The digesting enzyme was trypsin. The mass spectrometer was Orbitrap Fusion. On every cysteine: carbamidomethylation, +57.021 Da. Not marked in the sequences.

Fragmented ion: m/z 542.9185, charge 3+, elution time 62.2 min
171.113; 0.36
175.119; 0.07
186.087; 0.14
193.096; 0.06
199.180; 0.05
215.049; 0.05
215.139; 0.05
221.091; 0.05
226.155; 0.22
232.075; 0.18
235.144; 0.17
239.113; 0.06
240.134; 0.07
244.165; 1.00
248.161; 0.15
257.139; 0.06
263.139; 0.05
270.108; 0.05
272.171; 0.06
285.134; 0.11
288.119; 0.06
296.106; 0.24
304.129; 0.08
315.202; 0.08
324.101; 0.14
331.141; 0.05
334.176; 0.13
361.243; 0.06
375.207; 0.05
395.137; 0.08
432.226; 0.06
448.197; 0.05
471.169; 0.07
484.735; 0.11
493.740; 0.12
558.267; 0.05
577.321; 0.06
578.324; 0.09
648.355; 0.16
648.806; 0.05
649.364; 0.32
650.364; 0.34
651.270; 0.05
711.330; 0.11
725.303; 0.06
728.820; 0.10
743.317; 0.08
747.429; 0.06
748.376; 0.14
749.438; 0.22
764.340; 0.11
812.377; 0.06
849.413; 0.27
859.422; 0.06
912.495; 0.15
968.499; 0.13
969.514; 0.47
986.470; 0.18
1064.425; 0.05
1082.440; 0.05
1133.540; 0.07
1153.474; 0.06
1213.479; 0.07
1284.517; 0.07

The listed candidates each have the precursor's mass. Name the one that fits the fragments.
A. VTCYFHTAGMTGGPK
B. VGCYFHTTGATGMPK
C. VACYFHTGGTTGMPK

It's C: VACYFHTGGTTGMPK.

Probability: 0.99
Ion assignments: 171.113: b2; 226.155: y2-18; 244.165: y2; 331.141: b3; 375.207: y3; 395.137: int(ACY); 432.226: y4; 448.197: int(YFH); 471.169: int(CYF); 484.735: y10-18^2; 493.740: y10^2; 558.267: y11-18^2; 648.806: y12^2; 728.820: y13^2; 764.340: y14^2; 849.413: y9; 986.470: y10; 1133.540: y11